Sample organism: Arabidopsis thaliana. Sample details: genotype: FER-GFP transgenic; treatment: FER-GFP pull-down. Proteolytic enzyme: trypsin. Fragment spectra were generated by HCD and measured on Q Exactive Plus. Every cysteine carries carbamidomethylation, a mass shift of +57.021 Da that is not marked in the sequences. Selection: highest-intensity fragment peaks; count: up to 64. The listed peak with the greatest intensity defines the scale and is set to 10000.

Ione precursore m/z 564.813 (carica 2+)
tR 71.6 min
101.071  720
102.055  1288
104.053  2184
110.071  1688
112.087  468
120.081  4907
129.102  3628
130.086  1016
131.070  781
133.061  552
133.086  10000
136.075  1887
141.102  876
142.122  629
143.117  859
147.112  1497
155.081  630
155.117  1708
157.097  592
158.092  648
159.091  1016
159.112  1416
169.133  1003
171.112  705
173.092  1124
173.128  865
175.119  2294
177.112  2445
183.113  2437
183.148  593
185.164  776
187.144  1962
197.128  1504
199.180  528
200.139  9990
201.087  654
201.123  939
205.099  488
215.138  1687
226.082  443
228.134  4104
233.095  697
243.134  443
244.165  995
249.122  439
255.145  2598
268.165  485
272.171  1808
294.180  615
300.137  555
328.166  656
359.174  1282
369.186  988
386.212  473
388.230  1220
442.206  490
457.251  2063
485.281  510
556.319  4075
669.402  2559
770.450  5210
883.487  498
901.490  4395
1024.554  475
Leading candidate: NLMTIVANPR
Certainty: 99%
Calculated monoisotopic mass: 1127.6121 Da; Matched intensity: 50%; Backbone bonds with an ion: 8 of 9; Precursor neutral mass: 1127.611 Da; Termini: one end was not made by the enzyme
Peaks accounted for: y1 at 175.119; y2 at 272.171; y3 at 386.212; y4 at 457.251; y5 at 556.319; y6 at 669.402; y7 at 770.450; y8 at 901.490; b2 at 228.134; b3 at 359.174; y1-NH3 at 158.092; y2-NH3 at 255.145; y3-NH3 at 369.186; y8-H2O at 883.487; b4-H2O at 442.206; a2 at 200.139; int. VA-CO at 143.117; int. VA at 171.112; int. TI-CO at 187.144; int. TI-H2O at 197.128; int. MT-CO at 205.099; int. TI at 215.138; int. MT at 233.095; imm. M at 104.053; imm. R-NH3 at 112.087